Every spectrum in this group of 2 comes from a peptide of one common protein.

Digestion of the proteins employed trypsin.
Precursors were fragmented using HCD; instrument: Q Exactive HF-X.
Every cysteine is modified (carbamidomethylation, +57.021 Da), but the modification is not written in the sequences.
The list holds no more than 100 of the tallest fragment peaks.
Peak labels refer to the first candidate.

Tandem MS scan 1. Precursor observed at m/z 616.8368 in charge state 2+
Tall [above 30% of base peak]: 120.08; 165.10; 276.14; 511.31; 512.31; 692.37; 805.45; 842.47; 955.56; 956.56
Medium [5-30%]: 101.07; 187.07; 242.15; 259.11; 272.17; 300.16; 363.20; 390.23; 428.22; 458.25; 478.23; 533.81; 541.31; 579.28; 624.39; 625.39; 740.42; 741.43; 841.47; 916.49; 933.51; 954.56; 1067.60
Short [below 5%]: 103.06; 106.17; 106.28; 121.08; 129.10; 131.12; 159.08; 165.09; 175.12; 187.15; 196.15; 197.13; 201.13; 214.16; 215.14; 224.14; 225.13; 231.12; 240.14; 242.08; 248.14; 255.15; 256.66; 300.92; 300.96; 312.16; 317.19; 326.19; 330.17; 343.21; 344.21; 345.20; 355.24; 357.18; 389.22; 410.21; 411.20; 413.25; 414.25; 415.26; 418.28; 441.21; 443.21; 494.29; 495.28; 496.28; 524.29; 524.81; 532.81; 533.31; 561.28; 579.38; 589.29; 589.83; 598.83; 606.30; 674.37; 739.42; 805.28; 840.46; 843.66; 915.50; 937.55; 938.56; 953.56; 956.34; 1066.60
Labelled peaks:
Imm-Q	101.07
a2	159.08
y1	175.12
b2	187.07
b3	300.16
internal ITD-18	312.16
internal ITD	330.17
internal IQL	355.24
y3	363.20
b4-18	410.21
b4-17	411.20
b4	428.22
y8-18^2+	458.25
y4	478.23
b5	541.31
y5	579.28
y6	692.37
y7	805.45
y8-18	915.50
y8-17	916.49
y8	933.51
Proposed sequence: DAIQLITDTSR (0.99)

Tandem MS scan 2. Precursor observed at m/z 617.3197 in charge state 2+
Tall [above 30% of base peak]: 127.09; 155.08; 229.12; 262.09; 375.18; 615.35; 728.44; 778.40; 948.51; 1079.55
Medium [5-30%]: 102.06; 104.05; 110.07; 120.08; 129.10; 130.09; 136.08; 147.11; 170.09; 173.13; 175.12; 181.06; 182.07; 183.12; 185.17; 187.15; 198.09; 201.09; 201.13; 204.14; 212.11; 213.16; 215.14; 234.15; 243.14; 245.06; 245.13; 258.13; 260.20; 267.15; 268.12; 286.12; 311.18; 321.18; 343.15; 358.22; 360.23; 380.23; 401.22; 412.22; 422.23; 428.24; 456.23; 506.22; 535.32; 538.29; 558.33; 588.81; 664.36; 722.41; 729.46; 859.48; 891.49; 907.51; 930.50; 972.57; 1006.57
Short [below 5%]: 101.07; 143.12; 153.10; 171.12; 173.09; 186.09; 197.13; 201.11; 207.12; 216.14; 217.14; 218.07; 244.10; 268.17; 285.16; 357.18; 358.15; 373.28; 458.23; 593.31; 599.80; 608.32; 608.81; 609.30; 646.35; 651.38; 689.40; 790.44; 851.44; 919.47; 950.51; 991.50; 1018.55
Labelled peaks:
Imm-E	102.06
Imm-M	104.05
a2	127.09
y1-18	129.10
y1-17	130.09
internal GL-28	143.12
y1	147.11
b2	155.08
internal GL	171.12
internal LT-28	187.15
internal LT-18	197.13
internal LT	215.14
y2-18	216.14
y2	234.15
internal EL	243.14
internal NE	244.10
a3	258.13
b3-18	268.12
internal GLN	285.16
b3	286.12
y3	321.18
b4	343.15
internal LNE	357.18
y4	422.23
a5	428.24
b5	456.23
internal NELT	458.23
y5	535.32
y11^2+	588.81
precursor-18^2+	608.32
precursor-17^2+	608.81
y6-18	646.35
y6	664.36
y7	778.40
y8	891.49
y9-18	930.50
y9	948.51
y10	1079.55
Proposed sequence: GPMGLNELTSSK (0.99)
Likely co-fragmented peptide: NM[Oxidation]LMIGPTGVGK/2 at m/z 617.33, with y2 204.14, b2 262.09, y4 360.23, b3 375.18, b4 506.22, y6 558.33, y7 615.35, y8 728.44, y9 859.48, y10 972.57

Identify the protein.
Gamma-glutamyl phosphate reductase (proA, A0A7Z8D065, Carnobacterium divergens).

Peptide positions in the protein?
DAIQLITDTSR (173-183), GPMGLNELTSSK (393-404).

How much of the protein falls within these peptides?
Coverage by residue: 23 of 414 (6%).